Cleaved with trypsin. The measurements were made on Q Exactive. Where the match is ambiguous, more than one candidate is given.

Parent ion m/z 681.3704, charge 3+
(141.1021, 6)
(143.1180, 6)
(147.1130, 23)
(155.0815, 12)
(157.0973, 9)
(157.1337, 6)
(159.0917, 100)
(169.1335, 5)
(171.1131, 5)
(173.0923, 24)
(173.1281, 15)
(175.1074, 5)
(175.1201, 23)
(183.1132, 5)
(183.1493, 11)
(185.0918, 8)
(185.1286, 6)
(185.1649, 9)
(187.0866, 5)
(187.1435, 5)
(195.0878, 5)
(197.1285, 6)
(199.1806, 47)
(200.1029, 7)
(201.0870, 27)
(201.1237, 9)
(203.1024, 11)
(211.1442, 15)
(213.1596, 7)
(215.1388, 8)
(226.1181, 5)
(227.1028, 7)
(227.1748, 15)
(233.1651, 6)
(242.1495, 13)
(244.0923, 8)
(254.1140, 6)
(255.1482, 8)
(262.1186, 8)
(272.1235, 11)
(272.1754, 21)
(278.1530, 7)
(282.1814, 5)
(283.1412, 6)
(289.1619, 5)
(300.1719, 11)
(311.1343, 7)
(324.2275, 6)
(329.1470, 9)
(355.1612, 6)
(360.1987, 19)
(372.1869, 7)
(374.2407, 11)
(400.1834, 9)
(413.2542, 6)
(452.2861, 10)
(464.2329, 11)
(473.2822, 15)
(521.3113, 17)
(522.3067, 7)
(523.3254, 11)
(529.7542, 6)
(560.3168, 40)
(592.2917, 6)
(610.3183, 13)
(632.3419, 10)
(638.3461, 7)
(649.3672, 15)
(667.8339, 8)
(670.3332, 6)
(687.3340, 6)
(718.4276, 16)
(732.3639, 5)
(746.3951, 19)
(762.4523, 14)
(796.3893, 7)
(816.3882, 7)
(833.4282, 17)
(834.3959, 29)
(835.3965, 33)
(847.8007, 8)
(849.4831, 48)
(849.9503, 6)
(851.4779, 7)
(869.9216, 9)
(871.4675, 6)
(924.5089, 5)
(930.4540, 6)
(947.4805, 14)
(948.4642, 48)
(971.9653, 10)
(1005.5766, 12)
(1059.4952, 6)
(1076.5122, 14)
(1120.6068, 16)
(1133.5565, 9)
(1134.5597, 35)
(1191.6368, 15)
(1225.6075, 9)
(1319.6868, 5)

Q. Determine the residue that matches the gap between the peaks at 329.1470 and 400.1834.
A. The separation is 71.0364, consistent with alanine (A) at residue mass 71.0371.

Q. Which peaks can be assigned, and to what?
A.
y8: 849.4831
b2: 201.0870
a2: 173.0923
y1: 147.1130
y5: 521.3113
y11: 1120.6068
y12: 1191.6368
y6: 649.3672
y7: 762.4523
b7: 610.3183
y10: 1005.5766
b3: 272.1235
y4: 374.2407
int(PLLQA): 523.3254
int(PLLQ): 452.2861
y6-NH3: 632.3419
b5: 400.1834
b4: 329.1470
int(ADG): 244.0923
int(FGG): 262.1186
a5: 372.1869
int(AGA): 200.1029
b4-H2O: 311.1343
int(PLL): 324.2275
b3-H2O: 254.1140
int(GAP): 226.1181
y13: 1319.6868
int(APL): 282.1814

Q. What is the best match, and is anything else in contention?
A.
  AEAGAPLLQADGVSIQFGGLK (0.99)
Probable co-eluting peptide: TTSTTVGGFLQDSWSIANR (3+, m/z 681.01): y1 175.1201, b2 203.1024, y2 289.1619, y3 360.1987, y4 473.2822, y5 560.3168, y6 746.3951, y7 833.4282, y9 1076.5122